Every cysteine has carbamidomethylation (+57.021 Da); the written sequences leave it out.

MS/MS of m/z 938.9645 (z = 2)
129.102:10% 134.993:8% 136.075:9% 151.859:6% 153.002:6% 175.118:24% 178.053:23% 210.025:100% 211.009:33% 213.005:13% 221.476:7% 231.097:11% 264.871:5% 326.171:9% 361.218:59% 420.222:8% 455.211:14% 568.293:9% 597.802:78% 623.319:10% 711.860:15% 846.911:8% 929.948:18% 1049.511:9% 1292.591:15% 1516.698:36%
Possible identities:
* (pyro)-QITEIDQWTRFDVSR (prob. 0.99)
Modified residues: cyclisation to pyroglutamate on the N-terminus | Chemical formula: C83H125N23O27 | Monoisotopic mass: 1875.9115 Da | Error: +1.6 ppm | Cleavages seen: 7 of 14 | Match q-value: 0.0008
Matched peaks:
175.118: y1
231.097: int. TE
326.171: b3
361.218: y3
455.211: b4
568.293: b5
597.802: y9++
623.319: y5
711.860: y11++
929.948: precursor-H2O++
1049.511: y8-NH3
1292.591: y10-NH3
1516.698: b12

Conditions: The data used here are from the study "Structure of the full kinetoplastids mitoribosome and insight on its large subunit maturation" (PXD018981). Species in the dataset: Leishmania tarentolae and Trypanosoma cruzi cruzi. The peptides come from proteins digested with trypsin. The peptides were measured on Q Exactive.